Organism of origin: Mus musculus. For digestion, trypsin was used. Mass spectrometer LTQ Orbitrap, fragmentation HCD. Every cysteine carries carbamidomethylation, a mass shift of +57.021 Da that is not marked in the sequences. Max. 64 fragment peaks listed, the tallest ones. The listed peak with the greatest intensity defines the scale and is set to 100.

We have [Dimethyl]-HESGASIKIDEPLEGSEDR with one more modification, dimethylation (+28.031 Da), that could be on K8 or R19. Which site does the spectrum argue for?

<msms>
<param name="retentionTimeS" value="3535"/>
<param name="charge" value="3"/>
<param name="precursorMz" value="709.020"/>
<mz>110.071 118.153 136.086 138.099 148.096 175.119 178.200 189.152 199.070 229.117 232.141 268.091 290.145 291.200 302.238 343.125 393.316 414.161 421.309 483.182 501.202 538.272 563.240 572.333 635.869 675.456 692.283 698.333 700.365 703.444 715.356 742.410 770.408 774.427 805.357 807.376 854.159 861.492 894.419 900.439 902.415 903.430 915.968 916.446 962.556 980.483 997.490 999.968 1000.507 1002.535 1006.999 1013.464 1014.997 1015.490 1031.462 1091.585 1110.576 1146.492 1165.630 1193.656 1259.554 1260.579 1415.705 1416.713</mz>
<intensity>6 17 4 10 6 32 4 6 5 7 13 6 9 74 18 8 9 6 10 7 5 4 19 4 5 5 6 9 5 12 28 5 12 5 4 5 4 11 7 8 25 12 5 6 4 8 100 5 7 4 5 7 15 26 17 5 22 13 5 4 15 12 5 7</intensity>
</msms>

site: K8 | peptide: [Dimethyl]-HESGASIK[Dimethyl]IDEPLEGSEDR. Evidence: y1 at 175.119, y5 at 563.240 and y8 at 902.415. Fits K8. Does not fit R19.

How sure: strong, 90%
Fragment ions:
m/z 110.071: H immonium
m/z 175.119: y1
m/z 290.145: y2
m/z 563.240: y5
m/z 692.283: y6
m/z 805.357: y7
m/z 902.415: y8
m/z 915.968: y17++
m/z 980.483: y18++
m/z 1013.464: y9-H2O
m/z 1031.462: y9
m/z 1146.492: y10
m/z 1259.554: y11
m/z 1415.705: y12
m/z 1416.713: b13-NH3